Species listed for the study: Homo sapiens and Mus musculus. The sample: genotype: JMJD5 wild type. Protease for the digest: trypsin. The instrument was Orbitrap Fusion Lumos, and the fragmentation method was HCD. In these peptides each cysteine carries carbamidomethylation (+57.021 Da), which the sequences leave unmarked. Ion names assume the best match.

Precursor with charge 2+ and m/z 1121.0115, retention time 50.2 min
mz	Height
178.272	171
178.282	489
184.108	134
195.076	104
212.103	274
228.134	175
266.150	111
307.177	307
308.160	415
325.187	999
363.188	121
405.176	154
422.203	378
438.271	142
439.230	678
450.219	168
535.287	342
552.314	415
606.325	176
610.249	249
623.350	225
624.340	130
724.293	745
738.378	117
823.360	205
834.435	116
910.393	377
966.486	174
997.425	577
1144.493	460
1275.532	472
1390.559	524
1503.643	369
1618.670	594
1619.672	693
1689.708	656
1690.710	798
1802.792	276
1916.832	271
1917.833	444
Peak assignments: 363.188 -> y3 +SEK; 450.219 -> y4 +S; 610.249 -> y5 +C; 724.293 -> y6 +N; 823.360 -> y7 +V; 910.393 -> y8 +S; 997.425 -> y9 +S; 1144.493 -> y10 +F; 1275.532 -> y11 +M; 1390.559 -> y12 +D; 1503.643 -> y13 +L; 1618.670 -> y14 +D; 1689.708 -> y15 +A; 1802.792 -> y16 +L; 1916.832 -> y17 +N; 212.103 -> b2 +NP; 325.187 -> b3 +L; 439.230 -> b4 +N; 552.314 -> b5 +L; 623.350 -> b6 +A; 738.378 -> b7 +D; 966.486 -> b9 +LD; 195.076 -> b2-NH3; 307.177 -> b3-H2O; 308.160 -> b3-NH3; 422.203 -> b4-NH3; 535.287 -> b5-NH3; 606.325 -> b6-NH3; 834.435 -> b8-NH3; 184.108 -> a2; 228.134 -> LN internal; 438.271 -> PLNL internal; 1619.672 -> y14 iso1; 1690.710 -> y15 iso1; 1917.833 -> y17 iso1
Candidate sequences:
  NPLNLADLDMFSSVNCSSEK (confidence 99%)
Chemical formula: C93H149N25O35S2
Theoretical neutral mass: 2240.0089 Da
Precursor mass error: -0.2 ppm
Matched intensity: 93%
Backbone bonds with an ion: 16 of 19
From protein: Synergin gamma (SYNRG, Q9UMZ2)
Neutral mass: 2240.008 Da
Order not shown by the fragments: N1-P2, S18-K20